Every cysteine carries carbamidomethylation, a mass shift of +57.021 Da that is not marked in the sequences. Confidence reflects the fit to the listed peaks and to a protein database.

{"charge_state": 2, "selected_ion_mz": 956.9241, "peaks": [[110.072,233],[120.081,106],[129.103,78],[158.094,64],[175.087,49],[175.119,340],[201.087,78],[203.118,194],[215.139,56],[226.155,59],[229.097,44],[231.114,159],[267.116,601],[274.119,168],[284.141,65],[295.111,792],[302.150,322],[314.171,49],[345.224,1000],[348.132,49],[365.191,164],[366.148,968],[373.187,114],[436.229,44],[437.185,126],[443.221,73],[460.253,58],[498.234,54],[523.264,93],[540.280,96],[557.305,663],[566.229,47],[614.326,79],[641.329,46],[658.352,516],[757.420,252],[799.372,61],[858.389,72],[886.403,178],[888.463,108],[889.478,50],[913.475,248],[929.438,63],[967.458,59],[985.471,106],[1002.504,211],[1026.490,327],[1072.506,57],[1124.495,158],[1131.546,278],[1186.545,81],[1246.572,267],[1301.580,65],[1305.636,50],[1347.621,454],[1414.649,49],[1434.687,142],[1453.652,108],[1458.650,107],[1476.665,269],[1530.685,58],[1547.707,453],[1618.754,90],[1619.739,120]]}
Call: M[Oxidation]FAAETDENMVTPDGLR - firm
PTMs: oxidation on M1
Share of listed intensity explained: 72%
Bonds covered: 14 of 16
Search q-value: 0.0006
Stretches of unproven order: M1-F2, G15-L16
Peak annotations:
  120.081 immonium F
  158.094 y1-NH3
  175.119 y1
  201.087 internal AE
  231.114 b2-CH4SO
  267.116 a2
  295.111 b2
  302.150 b3-CH4SO
  345.224 y3
  366.148 b3
  373.187 b4-CH4SO
  437.185 b4
  443.221 y4-NH3
  460.253 y4
  540.280 y5-NH3
  557.305 y5
  566.229 b5
  641.329 y6-NH3
  658.352 y6
  757.420 y7
  888.463 y8
  985.471 y9-NH3
  1002.504 y9
  1131.546 y10
  1246.572 y11
  1347.621 y12
  1458.650 y13-H2O
  1476.665 y13
  1530.685 y14-NH3
  1547.707 y14

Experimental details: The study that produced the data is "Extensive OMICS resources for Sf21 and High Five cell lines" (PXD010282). The study's record names Spodoptera frugiperda and Trichoplusia ni. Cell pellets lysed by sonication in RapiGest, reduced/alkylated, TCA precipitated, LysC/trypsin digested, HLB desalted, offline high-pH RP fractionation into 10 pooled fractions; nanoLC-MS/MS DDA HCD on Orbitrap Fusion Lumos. Experimental condition: strain: Sf21; material: cells; extract: tryptic peptides, high pH reversed-phase prefractionated; method: MaxQuant Andromeda peak list, HCD FTMS. enzyme=trypsin. Fragments with a clear isotope pattern were recalculated as singly charged ions.